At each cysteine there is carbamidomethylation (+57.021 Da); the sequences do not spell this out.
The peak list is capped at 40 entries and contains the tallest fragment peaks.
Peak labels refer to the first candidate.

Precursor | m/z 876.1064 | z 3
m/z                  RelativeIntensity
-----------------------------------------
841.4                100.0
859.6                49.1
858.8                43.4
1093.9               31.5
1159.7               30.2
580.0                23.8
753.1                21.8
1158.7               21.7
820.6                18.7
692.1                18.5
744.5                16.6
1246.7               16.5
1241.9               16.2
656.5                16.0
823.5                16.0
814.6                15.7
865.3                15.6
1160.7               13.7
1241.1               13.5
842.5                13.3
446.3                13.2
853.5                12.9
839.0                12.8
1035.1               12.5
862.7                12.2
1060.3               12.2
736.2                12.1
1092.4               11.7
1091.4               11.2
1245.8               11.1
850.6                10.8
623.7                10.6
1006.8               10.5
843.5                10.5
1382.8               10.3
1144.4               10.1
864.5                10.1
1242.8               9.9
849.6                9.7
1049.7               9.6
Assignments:
446.3 y_3 +LWK
1158.7 y_10
580.0 y_10²⁺
1245.8 y_11 +S
623.7 y_11²⁺
1091.4 b_20²⁺
1241.1 b_22²⁺ +LW
839.0 b_15-H2O²⁺
Putative peptide: NLIMENAVYYVASPEACAAILWK 60%
Measured neutral mass: 2625.297 Da

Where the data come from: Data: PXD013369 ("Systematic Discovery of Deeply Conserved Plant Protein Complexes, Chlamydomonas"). Organism: Chlamydomonas reinhardtii. Enzymatic digestion was performed using trypsin. Fragment masses are of low resolution, good to about 0.5 m/z.